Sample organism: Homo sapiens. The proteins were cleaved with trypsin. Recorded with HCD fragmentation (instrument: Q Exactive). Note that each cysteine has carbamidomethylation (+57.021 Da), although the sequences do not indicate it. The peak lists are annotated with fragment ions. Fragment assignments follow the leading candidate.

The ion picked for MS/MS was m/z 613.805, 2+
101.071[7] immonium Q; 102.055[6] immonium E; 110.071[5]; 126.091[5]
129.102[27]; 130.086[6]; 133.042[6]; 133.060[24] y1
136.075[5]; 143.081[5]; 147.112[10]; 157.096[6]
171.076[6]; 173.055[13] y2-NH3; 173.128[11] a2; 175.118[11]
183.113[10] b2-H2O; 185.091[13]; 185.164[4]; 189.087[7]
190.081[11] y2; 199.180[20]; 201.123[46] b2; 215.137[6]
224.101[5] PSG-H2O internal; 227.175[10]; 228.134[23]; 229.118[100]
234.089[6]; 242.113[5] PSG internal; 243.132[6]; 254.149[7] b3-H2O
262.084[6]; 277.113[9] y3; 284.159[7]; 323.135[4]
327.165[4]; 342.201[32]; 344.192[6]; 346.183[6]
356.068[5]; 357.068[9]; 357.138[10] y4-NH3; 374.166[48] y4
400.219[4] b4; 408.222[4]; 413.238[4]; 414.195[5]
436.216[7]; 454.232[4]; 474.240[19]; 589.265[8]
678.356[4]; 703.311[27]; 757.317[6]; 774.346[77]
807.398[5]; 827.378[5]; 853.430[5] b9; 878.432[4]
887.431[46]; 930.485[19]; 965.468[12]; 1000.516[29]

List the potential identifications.
VTAQGPGLEPSGN, 0.99

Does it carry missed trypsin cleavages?
None present.

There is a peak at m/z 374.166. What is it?
The peak at m/z 374.166 is assigned to y4, which represents the last 4 residues (PSGN), charge 1+.

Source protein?
Filamin-A (FLNA, P21333), residues 384 to 396.